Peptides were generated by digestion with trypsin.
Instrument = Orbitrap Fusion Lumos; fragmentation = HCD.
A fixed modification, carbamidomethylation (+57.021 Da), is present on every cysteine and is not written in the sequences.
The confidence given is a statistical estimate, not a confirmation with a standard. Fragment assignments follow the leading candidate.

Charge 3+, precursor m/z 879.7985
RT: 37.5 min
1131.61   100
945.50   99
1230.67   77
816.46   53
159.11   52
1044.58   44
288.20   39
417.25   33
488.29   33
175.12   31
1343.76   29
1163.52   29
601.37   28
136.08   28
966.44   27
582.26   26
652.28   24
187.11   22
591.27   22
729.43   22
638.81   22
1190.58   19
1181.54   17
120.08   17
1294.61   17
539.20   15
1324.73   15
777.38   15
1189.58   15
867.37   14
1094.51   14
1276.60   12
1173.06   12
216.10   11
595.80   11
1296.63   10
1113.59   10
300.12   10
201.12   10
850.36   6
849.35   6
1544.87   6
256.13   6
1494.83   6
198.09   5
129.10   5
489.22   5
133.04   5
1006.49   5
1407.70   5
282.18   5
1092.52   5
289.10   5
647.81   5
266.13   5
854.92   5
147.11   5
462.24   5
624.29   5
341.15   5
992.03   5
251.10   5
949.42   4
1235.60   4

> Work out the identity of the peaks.
* 175.12 = y1
* 288.20 = y2
* 417.25 = y3
* 488.29 = y4
* 601.37 = y5
* 729.43 = y6
* 816.46 = y7
* 945.50 = y8
* 1044.58 = y9
* 1131.61 = y10
* 1230.67 = y11
* 1343.76 = y12
* 251.10 = b2
* 539.20 = b4
* 652.28 = b5
* 867.37 = b7
* 966.44 = b8
* 1181.54 = b10
* 1294.61 = b11
* 1407.70 = b12
* 1113.59 = y10-H2O
* 849.35 = b7-H2O
* 949.42 = b8-NH3
* 1163.52 = b10-H2O
* 1276.60 = b11-H2O
* 624.29 = a5
* 159.11 = internal VS-CO
* 187.11 = internal VS
* 198.09 = internal SQ-H2O
* 201.12 = internal LS
* 216.10 = internal SQ
* 289.10 = internal CQ
* 489.22 = internal SCQL
* 133.04 = C(cam) immonium
* 136.08 = Y immonium
* 850.36 = b7-H2O M+1

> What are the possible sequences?
1) YSCQLSQVQSLIVSVESQLAEIR	strong

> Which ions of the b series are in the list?
b2, b4, b5, b7, b8, b10, b11 and b12.